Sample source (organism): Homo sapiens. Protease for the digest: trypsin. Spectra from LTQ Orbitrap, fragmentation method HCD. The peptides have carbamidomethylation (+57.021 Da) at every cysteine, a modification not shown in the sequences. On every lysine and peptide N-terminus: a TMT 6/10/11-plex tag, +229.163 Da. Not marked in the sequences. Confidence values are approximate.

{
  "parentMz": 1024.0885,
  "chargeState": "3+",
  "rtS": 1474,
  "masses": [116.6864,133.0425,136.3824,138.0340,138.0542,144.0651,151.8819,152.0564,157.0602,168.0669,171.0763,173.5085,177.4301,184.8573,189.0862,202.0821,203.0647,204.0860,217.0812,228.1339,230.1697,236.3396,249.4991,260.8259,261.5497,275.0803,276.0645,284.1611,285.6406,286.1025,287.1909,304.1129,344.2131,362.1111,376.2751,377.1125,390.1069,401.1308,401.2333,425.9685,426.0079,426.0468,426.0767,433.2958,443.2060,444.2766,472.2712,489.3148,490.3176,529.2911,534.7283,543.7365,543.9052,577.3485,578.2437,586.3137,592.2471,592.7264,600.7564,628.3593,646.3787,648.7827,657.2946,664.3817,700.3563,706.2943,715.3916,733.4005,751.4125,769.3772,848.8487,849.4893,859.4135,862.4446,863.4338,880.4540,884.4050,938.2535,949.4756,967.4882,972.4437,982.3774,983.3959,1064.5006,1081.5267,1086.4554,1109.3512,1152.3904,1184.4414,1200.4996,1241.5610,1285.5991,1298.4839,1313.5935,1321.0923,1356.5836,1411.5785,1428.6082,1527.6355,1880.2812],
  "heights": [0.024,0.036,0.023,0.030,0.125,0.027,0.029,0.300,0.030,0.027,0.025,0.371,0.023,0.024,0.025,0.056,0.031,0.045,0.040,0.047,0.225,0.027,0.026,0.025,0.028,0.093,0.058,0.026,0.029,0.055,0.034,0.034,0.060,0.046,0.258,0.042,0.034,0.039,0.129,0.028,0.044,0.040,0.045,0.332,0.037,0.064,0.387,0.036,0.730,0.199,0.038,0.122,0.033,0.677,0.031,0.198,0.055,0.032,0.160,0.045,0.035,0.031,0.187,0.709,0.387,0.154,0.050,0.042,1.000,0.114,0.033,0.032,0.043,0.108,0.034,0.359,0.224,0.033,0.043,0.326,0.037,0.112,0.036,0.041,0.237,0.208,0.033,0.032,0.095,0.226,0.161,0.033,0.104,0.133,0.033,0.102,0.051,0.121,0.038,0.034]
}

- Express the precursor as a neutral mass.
  Computed: 3069.244 Da. Method: (m/z − 1.00728) × 3.

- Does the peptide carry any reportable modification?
  Yes; phosphorylation on S8.

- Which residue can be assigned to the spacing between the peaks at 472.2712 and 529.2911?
  The peaks are 57.0199 apart, matching glycine (G) with residue mass 57.0215.

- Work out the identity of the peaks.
  immonium C(cam) 133.04 | internal ST-H2O 171.08 | internal ST 189.09 | internal NS 202.08 | internal DS 203.06 | internal TD 217.08 | internal NL 228.13 | tag ion 230.17 | internal CN 275.08 | internal DC 276.06 | internal DST-H2O 286.10 | b1 287.19 | internal DST 304.11 | b2 344.21 | internal CNS 362.11 | y1 376.28 | internal TDC 377.11 | internal DCN 390.11 | b3 401.23 | y2 433.30 | a4 444.28 | b4 472.27 | y3 490.32 | b5 529.29 | y4 577.35 | b6 586.31 | y5 664.38 | b7 700.36 | y6-H2O 733.40 | y6 751.41 | b8-H3PO4 769.38 | y7-H2O 862.44 | y7-NH3 863.43 | y7 880.45 | b9-H3PO4 884.41 | y8-H2O 949.48 | y8 967.49 | b9 982.38 | y9-NH3 1064.50 | y9 1081.53 | b11-H3PO4 1086.46 | b11 1184.44 | b12-H3PO4 1200.50 | y10 1241.56 | b12 1298.48 | b13-H3PO4 1313.59 | y11 1356.58 | b13 1411.58 | b14-H3PO4 1428.61 | y13-NH3 1527.64

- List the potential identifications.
  GGGAGGNS(ph)DSDNLDSTDCNSESSSGGK [firm, 98%]

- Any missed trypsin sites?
  Missed cleavages: none.

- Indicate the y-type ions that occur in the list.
  y1, y2, y3, y4, y5, y6, y7, y8, y9, y10 and y11.